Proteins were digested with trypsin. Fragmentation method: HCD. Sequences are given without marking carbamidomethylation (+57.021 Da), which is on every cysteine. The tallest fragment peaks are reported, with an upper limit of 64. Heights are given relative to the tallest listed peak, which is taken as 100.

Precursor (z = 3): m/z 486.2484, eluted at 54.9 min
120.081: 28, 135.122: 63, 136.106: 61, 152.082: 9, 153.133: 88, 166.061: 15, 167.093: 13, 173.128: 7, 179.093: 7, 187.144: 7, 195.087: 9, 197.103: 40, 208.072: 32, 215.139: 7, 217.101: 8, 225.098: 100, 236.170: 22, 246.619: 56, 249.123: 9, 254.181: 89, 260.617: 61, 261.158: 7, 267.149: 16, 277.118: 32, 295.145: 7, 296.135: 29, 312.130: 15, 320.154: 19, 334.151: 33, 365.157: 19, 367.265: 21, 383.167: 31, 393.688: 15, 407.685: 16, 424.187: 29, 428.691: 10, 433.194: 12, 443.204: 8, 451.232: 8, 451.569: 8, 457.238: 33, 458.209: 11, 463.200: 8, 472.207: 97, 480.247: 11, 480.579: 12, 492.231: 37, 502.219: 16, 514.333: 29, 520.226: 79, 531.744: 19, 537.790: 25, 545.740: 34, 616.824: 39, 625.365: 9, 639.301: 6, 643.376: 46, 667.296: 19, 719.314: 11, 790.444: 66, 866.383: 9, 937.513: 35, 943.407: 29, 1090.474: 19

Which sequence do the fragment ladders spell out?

The precursor sits at m/z 486.2484 with charge 3+, so the neutral mass is 1455.723 Da.

The y ladder begins at 19.018 (water plus a proton) and is read from the C-terminus:
y1 153.133: +134.115 = K(+6.02)
y2 254.181: +101.048 = T
y3 367.265: +113.084 = L/I
y4 514.333: +147.068 = F
y5 643.376: +129.043 = E
y6 790.444: +147.068 = F
y7 937.513: +147.069 = F
Step from the last y ion to MH+: 519.22 = an unresolved gap

b ions read from the N-terminal end; the starting point is a proton (1.007):
b2 225.098: +224.091 = perhaps H + S (order unknown)
b3 312.130: +87.032 = S
b4 383.167: +71.037 = A
b5 520.226: +137.059 = H
b6 667.296: +147.070 = F
b8 943.407: +276.111 = perhaps E + F (order unknown)
b9 1090.474: +147.067 = F
Beyond the last b ion, up to the whole peptide (MH+, less water): 348.25 = an unresolved gap

That gives <gap 224.091>SAHFFEFLTK[Label:13C(6)]; these steps do not settle the rest. Any L could be I.

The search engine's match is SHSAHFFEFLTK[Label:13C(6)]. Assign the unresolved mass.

224.091 = SH (calculated 224.091)
The peptide's calculated mass is 1455.724 Da.

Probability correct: 99%
Peak labels:
m/z 225.098: b2
m/z 472.207: b8²⁺
m/z 254.181: y2
m/z 153.133: y1
m/z 520.226: b5
m/z 790.444: y6
m/z 135.122: y1-H2O
m/z 136.106: y1-NH3
m/z 260.617: b5²⁺
m/z 643.376: y5
m/z 197.103: a2
m/z 616.824: y10²⁺
m/z 492.231: a5
m/z 937.513: y7
m/z 545.740: b9²⁺
m/z 457.238: y11³⁺
m/z 334.151: b6²⁺
m/z 277.118: int FE
m/z 383.167: b4
m/z 514.333: y4
m/z 943.407: b8
m/z 296.135: int HSA
m/z 424.187: int FFE
m/z 120.081: immonium F
m/z 537.790: y8²⁺
m/z 236.170: y2-H2O
m/z 367.265: y3
m/z 365.157: b4-H2O
m/z 667.296: b6
m/z 1090.474: b9
m/z 407.685: b7²⁺
m/z 267.149: int FF-CO
m/z 502.219: b5-H2O
m/z 312.130: b3
m/z 433.194: int HSAH
m/z 480.579: prec-H2O³⁺ iso1
m/z 480.247: prec-H2O³⁺
m/z 625.365: y5-H2O
m/z 249.123: int FE-CO
m/z 463.200: b8-H2O²⁺
m/z 443.204: int SAHF
m/z 295.145: int FF
m/z 261.158: int FL
m/z 187.144: int LT-CO
m/z 215.139: int LT
m/z 639.301: a6